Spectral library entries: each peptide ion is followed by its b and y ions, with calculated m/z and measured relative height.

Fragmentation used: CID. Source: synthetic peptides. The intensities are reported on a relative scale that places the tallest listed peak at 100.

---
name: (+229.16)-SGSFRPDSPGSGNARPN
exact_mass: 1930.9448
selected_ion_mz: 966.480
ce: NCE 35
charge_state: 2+
masses: [461.256, 608.324, 736.355, 738.357, 764.425, 772.370, 773.876, 779.871, 808.382, 851.927, 861.478, 869.422, 900.453, 956.454, 976.505, 1063.537, 1168.534]
heights: [1, 2, 2, 2, 8, 6, 4, 1, 1, 13, 4, 8, 4, 26, 100, 4, 5]
annotation: ["b3", "b4", "y14^2", "b13^2", "b5", "y8", "b14^2", "y15^2", "y16^2", "b15^2", "b6", "y9", "b16^2", "y10", "b7", "b8", "y12"]

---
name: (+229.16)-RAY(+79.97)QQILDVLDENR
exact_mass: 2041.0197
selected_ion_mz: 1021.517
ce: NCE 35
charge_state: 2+
masses: [289.162, 386.271, 418.204, 430.709, 457.308, 487.251, 533.231, 543.793, 646.315, 649.329, 698.863, 700.338, 745.384, 755.405, 793.367, 812.919, 828.397, 828.885, 860.411, 877.440, 934.461, 956.455, 1069.539, 1086.579, 1182.623, 1214.638, 1297.650, 1342.696, 1396.719, 1509.803, 1585.726, 1624.830, 1656.763, 1753.872, 1867.915]
heights: [2, 5, 35, 2, 2, 1, 8, 1, 9, 9, 5, 4, 100, 2, 2, 7, 8, 2, 15, 3, 11, 15, 9, 7, 15, 4, 94, 2, 9, 6, 2, 40, 11, 5, 3]
annotation: ["y2", "b1", "y3", "y7^2", "b2", "y8^2", "y4", "y9^2", "y5", "b8^2", "b9^2", "b3", "y6", "b10^2", "y12^2", "b11^2", "b4", "y13^2", "y7", "b12^2", "b13^2", "b5", "b6", "y9", "b7", "y10", "b8", "y11", "b9", "b10", "y12", "b11", "y13", "b12", "b13"]

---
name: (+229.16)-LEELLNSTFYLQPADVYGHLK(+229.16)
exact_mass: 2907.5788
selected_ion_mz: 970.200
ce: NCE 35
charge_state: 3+
masses: [313.713, 342.224, 343.254, 376.276, 423.755, 472.297, 473.290, 489.360, 530.803, 566.322, 601.339, 614.848, 626.419, 678.877, 683.440, 714.424, 735.419, 816.951, 827.508, 846.503, 890.485, 941.009, 941.551, 945.572, 984.525, 1028.583, 1041.547, 1060.599, 1098.089, 1129.630, 1131.636, 1154.631, 1210.620, 1219.152, 1228.689, 1267.162, 1276.699, 1283.673, 1356.747, 1439.762, 1469.831, 1552.846, 1632.895, 1680.905, 1779.963, 1964.021]
heights: [2, 1, 7, 24, 4, 7, 16, 15, 3, 2, 9, 41, 14, 4, 22, 29, 10, 7, 14, 26, 10, 13, 81, 24, 5, 9, 9, 13, 7, 14, 5, 5, 18, 5, 100, 18, 19, 8, 10, 15, 7, 19, 5, 23, 3, 1]
annotation: ["y3^2", "y4^2", "b1", "y1", "y5^2", "b2", "y6^2", "y2", "y7^2", "y8^2", "b3", "y9^2", "y3", "y10^2", "y4", "b4", "y11^2", "y12^2", "b5", "y5", "y13^2", "y14^2", "b6", "y6", "y15^2", "b7", "y16^2", "y7", "y17^2", "b8", "y8", "y18^2", "b19^2", "y19^2", "y9", "b20^2", "b9", "y20^2", "y10", "b10", "y11", "b11", "y12", "b12", "y13", "b15"]

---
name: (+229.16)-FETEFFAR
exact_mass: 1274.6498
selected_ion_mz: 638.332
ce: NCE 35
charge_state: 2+
masses: [270.650, 377.239, 385.695, 393.224, 450.217, 506.281, 540.293, 607.329, 669.336, 736.371, 770.383, 883.440, 899.426, 1030.508, 1101.545]
heights: [4, 28, 4, 8, 24, 76, 100, 72, 12, 88, 52, 80, 84, 48, 48]
annotation: ["y4^2", "b1", "y6^2", "y3", "y7^2", "b2", "y4", "b3", "y5", "b4", "y6", "b5", "y7", "b6", "b7"]

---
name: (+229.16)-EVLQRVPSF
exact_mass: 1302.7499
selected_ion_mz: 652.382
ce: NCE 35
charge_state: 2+
masses: [253.118, 303.174, 350.171, 359.213, 423.745, 428.266, 449.239, 458.281, 473.279, 477.800, 526.327, 569.843, 571.365, 605.341, 699.424, 733.399, 846.483, 855.525, 945.552, 954.593]
heights: [5, 1, 21, 27, 1, 100, 4, 27, 11, 32, 18, 24, 38, 14, 20, 12, 26, 17, 34, 13]
annotation: ["y2", "y5^2", "y3", "b1", "y7^2", "b5^2", "y4", "b2", "y8^2", "b6^2", "b7^2", "b8^2", "b3", "y5", "b4", "y6", "y7", "b5", "y8", "b6"]

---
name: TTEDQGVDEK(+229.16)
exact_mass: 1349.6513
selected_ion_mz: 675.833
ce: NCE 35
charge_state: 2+
masses: [203.103, 332.145, 376.276, 447.172, 452.750, 505.318, 510.264, 575.231, 620.345, 625.309, 632.252, 719.414, 731.321, 776.435, 846.348, 904.494, 975.390, 1019.521, 1148.563]
heights: [1, 2, 27, 9, 5, 25, 3, 30, 100, 3, 5, 17, 18, 64, 7, 9, 6, 13, 3]
annotation: ["b2", "b3", "y1", "b4", "y6^2", "y2", "y7^2", "b5", "y3", "y9^2", "b6", "y4", "b7", "y5", "b8", "y6", "b9", "y7", "y8"]

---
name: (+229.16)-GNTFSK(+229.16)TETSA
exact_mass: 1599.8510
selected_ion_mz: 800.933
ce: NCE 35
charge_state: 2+
masses: [287.192, 401.235, 502.282, 547.324, 597.848, 649.351, 662.369, 712.893, 736.383, 756.409, 865.483, 952.515, 1093.641, 1099.583, 1200.631, 1314.674, 1424.779]
heights: [2, 5, 6, 17, 17, 9, 100, 50, 6, 41, 7, 14, 2, 10, 5, 4, 1]
annotation: ["b1", "b2", "b3", "b6^2", "b7^2", "b4", "b8^2", "b9^2", "b5", "b10^2", "y6", "y7", "b6", "y8", "y9", "y10", "b9"]